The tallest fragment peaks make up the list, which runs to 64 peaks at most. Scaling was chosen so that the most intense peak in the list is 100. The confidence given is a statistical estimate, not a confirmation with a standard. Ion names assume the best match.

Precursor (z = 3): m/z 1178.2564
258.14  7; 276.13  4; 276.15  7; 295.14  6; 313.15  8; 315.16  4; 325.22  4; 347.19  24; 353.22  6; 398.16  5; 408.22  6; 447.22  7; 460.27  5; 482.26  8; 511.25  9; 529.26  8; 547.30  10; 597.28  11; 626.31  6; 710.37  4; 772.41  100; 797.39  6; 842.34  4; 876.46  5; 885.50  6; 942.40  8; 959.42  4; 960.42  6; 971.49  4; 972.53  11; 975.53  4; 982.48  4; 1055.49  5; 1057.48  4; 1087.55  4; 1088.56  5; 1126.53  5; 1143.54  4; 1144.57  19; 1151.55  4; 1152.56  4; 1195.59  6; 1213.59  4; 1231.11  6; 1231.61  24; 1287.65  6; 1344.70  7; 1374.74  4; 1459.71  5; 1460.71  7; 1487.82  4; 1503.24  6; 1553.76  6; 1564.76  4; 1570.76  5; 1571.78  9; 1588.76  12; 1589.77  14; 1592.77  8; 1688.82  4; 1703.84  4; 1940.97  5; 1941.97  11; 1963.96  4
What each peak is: -
Rank 1: unknown

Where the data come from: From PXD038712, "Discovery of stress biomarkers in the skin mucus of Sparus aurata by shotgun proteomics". The specimen is from Sparus aurata. The sample was digested using trypsin. The mass spectrometer used for acquisition was Q Exactive.